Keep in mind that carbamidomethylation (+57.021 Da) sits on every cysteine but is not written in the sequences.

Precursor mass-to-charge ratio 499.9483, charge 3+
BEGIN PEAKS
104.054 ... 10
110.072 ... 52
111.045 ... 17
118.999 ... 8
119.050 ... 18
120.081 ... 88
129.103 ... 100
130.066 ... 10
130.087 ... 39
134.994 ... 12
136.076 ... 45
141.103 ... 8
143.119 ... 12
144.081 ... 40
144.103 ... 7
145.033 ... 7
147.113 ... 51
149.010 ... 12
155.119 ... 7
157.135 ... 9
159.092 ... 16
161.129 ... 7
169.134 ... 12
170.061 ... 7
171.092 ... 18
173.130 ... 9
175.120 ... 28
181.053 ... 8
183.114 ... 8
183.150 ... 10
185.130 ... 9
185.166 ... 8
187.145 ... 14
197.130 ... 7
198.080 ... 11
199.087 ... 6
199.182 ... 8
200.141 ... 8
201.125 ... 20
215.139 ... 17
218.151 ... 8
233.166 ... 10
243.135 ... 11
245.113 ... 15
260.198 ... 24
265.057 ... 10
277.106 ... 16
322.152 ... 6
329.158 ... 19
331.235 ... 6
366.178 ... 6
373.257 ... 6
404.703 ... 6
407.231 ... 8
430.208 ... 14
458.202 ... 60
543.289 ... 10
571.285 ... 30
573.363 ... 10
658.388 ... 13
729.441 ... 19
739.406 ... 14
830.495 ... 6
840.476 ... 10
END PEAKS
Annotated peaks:
129.10,y1-H2O
130.09,y1-NH3
147.11,y1
200.14,y2-H2O
201.13,y2-NH3
218.15,y2
329.16,b3
331.24,y3
404.70,b8-H2O++
430.21,a4
458.20,b4
543.29,a5
571.29,b5
573.36,y5
830.50,y8
Assignment: RGDELPTGVLELAK 99%
Modifications: none
Elemental formula: C65H112N18O22
Precursor error: +2.1 ppm
Explained intensity: 34%
Bond coverage: 8 of 13
Measured neutral mass: 1496.823 Da

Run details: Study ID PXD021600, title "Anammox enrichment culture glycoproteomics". Species listed for the study: Candidatus Kuenenia stuttgartensis and Candidatus Brocadia sapporoensis. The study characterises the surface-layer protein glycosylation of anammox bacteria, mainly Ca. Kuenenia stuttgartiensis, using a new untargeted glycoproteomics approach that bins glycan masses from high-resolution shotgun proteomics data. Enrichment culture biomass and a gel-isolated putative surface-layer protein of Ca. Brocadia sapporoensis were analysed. Conditions of this sample: material: enrichment culture biomass. The protein sample was treated with trypsin for digestion. The measurements used Q Exactive as the mass spectrometer and HCD for fragmentation.